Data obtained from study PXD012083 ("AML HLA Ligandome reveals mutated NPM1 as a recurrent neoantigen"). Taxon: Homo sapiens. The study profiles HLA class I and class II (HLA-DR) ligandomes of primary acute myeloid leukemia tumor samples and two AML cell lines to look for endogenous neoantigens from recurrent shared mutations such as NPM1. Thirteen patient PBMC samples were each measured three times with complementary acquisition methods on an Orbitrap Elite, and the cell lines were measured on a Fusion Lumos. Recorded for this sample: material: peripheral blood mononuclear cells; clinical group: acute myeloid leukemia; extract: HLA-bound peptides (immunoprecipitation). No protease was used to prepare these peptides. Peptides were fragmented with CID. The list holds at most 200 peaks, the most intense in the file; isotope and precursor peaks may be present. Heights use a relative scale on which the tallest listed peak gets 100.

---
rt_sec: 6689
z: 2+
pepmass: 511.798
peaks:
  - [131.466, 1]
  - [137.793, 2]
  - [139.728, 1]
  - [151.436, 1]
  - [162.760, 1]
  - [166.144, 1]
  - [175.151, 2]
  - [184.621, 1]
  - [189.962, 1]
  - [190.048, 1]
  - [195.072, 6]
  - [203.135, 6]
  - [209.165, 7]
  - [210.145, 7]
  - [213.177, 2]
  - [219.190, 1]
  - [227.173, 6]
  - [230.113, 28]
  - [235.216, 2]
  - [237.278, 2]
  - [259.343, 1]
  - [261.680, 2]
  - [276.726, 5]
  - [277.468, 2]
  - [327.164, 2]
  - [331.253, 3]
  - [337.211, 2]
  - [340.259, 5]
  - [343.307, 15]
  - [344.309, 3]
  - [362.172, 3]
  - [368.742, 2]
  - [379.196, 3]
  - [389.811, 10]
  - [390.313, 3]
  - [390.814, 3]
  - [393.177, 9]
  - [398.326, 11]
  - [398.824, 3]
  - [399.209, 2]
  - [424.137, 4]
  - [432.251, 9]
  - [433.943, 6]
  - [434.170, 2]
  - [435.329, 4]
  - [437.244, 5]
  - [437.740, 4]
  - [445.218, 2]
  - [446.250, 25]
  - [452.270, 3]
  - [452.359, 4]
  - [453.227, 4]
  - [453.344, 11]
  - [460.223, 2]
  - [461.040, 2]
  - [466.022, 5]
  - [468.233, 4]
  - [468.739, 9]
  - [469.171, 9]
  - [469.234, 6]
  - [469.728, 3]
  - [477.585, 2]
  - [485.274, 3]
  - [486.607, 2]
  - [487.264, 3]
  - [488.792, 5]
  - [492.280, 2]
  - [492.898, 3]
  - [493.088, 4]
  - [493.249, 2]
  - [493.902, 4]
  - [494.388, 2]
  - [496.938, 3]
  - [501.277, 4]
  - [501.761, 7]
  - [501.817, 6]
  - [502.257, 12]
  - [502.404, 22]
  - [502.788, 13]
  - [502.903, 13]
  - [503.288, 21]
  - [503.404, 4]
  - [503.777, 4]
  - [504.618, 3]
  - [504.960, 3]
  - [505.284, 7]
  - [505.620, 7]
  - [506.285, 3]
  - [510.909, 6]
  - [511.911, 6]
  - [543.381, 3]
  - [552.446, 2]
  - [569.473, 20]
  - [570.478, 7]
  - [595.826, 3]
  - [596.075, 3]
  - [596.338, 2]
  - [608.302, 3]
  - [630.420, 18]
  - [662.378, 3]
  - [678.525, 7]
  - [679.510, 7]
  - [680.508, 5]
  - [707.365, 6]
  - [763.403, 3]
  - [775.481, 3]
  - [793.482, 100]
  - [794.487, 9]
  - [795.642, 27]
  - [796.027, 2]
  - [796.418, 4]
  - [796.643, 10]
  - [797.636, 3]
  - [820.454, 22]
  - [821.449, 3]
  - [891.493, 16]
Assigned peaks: 543.381 y5, 630.420 y6 +S, 793.482 y7 +Y, 230.113 b2 +TQ, 393.177 b3 +Y, 608.302 b5 +SK, 707.365 b6 +V, 820.454 b7 +L, 891.493 b8 +A, 446.250 b8++, 452.270 y8-H2O++, 437.244 b8-H2O++, 437.740 b8-NH3++, 502.788 prec-H2O++, 503.288 prec-NH3++, 379.196 internal-YSK, 794.487 y7 isotope
Candidates:
- TQYSKVLAL (prob. 0.99)
Chemical formula: C47H79N11O14; Bonds covered: 7 of 8; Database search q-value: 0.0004; Taxon: Homo sapiens; Observed mass: 1021.581 Da